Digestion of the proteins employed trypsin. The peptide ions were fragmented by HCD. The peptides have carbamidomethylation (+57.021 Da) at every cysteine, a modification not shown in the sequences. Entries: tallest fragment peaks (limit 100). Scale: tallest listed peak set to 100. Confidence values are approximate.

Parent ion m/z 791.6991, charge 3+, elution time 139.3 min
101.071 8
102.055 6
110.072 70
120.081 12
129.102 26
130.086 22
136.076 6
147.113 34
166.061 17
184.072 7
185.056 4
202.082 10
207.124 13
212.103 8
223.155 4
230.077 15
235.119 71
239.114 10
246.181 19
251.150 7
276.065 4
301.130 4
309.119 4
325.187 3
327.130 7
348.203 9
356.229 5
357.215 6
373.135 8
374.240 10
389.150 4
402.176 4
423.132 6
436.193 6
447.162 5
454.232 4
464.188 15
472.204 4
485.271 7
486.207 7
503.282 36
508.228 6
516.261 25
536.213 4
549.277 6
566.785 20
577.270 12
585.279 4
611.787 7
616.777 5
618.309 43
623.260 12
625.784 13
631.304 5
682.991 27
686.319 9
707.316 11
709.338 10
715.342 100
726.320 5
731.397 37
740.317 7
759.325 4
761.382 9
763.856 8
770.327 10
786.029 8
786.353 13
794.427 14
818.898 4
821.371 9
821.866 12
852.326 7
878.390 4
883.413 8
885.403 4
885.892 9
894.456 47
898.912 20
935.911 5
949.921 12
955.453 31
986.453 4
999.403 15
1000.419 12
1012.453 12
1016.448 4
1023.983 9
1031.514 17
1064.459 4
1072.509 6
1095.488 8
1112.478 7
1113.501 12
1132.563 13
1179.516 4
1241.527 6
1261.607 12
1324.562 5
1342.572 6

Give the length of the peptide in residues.
19 residues in total.

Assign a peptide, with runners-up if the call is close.
NDPHLCDFIETHYLN[Deamidated]EQVK - 0.99

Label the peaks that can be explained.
{"715.342": "y17+++", "235.119": "PH internal", "110.072": "immonium H", "894.456": "y7+", "618.309": "y5+", "731.397": "y6+", "503.282": "y4+", "147.113": "y1+", "955.453": "y15++", "682.991": "y16+++", "129.102": "y1-H2O+", "516.261": "y8++", "130.086": "y1-NH3+", "898.912": "y14++", "566.785": "y9++", "246.181": "y2+", "1031.514": "y8+", "464.188": "b4+", "230.077": "b2+", "999.403": "b8+", "207.124": "PH-CO internal", "1132.563": "y9+", "623.260": "PHLCD internal", "120.081": "immonium F", "577.270": "b5+", "1261.607": "y10+", "1000.419": "b16++", "770.327": "PHLCDF internal", "374.240": "y3+", "202.082": "a2+", "239.114": "TH internal", "761.382": "y12++", "1023.983": "y16++", "348.203": "PHL internal", "786.029": "prec-NH3+++", "373.135": "N[Deamidated]EQ internal", "101.071": "immonium Q", "251.150": "HL internal", "852.326": "b7+", "327.130": "b3+", "740.317": "b12++", "485.271": "y4-H2O+", "1112.478": "b9+", "1241.527": "b10+", "136.076": "immonium Y", "436.193": "a4+", "1072.509": "y17++", "102.055": "immonium E", "357.215": "y3-NH3+", "423.132": "CDF internal", "1342.572": "b11+", "549.277": "a5+", "1324.562": "b11-H2O+", "356.229": "y3-H2O+", "935.911": "b15++", "631.304": "y10++", "447.162": "b4-NH3+", "536.213": "LCDF internal", "878.390": "b14++", "402.176": "THY internal", "1064.459": "b17++", "301.130": "HY internal", "389.150": "LCD internal", "309.119": "b3-H2O+", "818.898": "y13++", "223.155": "HL-CO internal", "472.204": "N[Deamidated]EQV internal", "276.065": "CD internal"}